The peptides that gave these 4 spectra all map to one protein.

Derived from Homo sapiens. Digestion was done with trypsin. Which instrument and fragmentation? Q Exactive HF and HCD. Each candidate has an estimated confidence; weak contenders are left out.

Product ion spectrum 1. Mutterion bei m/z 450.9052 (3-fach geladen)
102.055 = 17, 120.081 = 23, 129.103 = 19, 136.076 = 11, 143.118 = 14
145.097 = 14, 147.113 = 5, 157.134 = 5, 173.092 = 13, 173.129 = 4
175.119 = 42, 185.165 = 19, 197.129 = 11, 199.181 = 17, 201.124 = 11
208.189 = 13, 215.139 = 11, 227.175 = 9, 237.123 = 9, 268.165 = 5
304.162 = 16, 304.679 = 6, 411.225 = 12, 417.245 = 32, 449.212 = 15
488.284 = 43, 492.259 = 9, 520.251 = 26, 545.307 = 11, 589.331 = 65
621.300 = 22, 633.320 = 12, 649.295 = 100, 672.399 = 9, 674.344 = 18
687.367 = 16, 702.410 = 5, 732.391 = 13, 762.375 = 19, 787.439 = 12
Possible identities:
1) RYEAEITALER: 99%
Fragment matches: 175.12 = y1 | 304.16 = y2 | 417.25 = y3 | 488.28 = y4 | 589.33 = y5 | 702.41 = y6 | 449.21 = b3 | 520.25 = b4 | 649.30 = b5 | 762.38 = b6 | 492.26 = a4 | 621.30 = a5 | 145.10 = internal TA-CO | 173.09 = internal TA | 197.13 = internal IT-H2O | 215.14 = internal IT | 102.06 = immonium E | 136.08 = immonium Y

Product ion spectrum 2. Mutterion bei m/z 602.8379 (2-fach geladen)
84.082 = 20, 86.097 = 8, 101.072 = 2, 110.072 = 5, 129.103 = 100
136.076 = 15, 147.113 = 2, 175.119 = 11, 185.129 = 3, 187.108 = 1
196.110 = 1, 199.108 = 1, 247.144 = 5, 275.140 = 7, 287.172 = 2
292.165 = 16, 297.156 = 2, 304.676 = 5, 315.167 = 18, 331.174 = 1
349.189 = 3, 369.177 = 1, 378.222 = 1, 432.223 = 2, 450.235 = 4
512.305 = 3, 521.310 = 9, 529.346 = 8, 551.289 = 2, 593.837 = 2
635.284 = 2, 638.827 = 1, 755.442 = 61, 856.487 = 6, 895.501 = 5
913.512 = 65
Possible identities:
1) YKGTPEAAVLR: 99%
Fragment matches: 175.12 = y1 | 529.35 = y5 | 755.44 = y7 | 378.22 = y7 2+ | 856.49 = y8 | 913.51 = y9 | 521.31 = y10 2+ | 292.17 = b2 | 349.19 = b3 | 450.24 = b4 | 895.50 = y9-H2O | 512.31 = y10-H2O 2+ | 275.14 = b2-NH3 | 331.17 = b3-H2O | 432.22 = b4-H2O | 593.84 = precursor-H2O 2+ | 199.11 = internal TP | 287.17 = internal KGT | 369.18 = internal PEAA | 84.08 = immonium K-NH3 | 86.10 = immonium L/I | 136.08 = immonium Y

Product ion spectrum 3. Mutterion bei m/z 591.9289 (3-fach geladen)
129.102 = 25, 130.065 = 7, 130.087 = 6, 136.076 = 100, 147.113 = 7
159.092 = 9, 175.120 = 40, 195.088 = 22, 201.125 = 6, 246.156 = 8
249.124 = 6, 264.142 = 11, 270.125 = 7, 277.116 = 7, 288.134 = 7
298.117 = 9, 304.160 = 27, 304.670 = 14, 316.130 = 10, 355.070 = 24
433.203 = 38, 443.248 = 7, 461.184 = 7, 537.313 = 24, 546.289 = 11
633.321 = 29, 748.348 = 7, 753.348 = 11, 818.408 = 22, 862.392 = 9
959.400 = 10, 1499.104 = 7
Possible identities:
1) EWYYGVNNDSLEER: 99%
Fragment matches: 175.12 = y1 | 304.16 = y2 | 433.20 = y3 | 546.29 = y4 | 633.32 = y5 | 748.35 = y6 | 862.39 = y7 | 316.13 = b2 | 959.40 = y8-NH3 | 298.12 = b2-H2O | 461.18 = b3-H2O | 288.13 = a2 | 201.13 = internal SL | 136.08 = immonium Y | 159.09 = immonium W

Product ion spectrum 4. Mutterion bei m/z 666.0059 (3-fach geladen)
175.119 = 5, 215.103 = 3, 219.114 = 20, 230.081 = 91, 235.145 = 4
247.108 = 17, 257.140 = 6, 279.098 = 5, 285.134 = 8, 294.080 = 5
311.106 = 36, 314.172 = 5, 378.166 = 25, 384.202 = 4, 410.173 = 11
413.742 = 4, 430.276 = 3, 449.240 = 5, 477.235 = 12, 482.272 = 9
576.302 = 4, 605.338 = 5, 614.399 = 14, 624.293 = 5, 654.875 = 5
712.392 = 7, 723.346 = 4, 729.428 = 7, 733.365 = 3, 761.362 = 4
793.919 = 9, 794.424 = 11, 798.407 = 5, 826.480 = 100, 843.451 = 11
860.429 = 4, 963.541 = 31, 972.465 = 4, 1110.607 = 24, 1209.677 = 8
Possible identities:
1) YM[+15.9949]VYDVVFHPDALALAR: 99%
Fragment matches: 175.12 = y1 | 430.28 = y4 | 614.40 = y6 | 729.43 = y7 | 826.48 = y8 | 413.74 = y8 2+ | 963.54 = y9 | 482.27 = y9 2+ | 1110.61 = y10 | 1209.68 = y11 | 605.34 = y11 2+ | 654.88 = y12 2+ | 712.39 = y13 2+ | 793.92 = y14 2+ | 843.45 = y15 2+ | 311.11 = b2 | 410.17 = b3 | 247.11 = b2-CH4SO | 215.10 = internal DV | 257.14 = internal FH-CO | 279.10 = internal YD | 285.13 = internal FH | 314.17 = internal DVV | 378.17 = internal VYD | 384.20 = internal VFH | 477.24 = internal VYDV | 794.42 = y14 2+ isotope

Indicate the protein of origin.
Protein kintoun (DNAAF2, Q9NVR5).

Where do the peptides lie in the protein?
RYEAEITALER (51-61), YMVYDVVFHPDALALAR (139-155), YKGTPEAAVLR (192-202), EWYYGVNNDSLEER (610-623).

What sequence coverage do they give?
6%, that is 53 of 837 residues.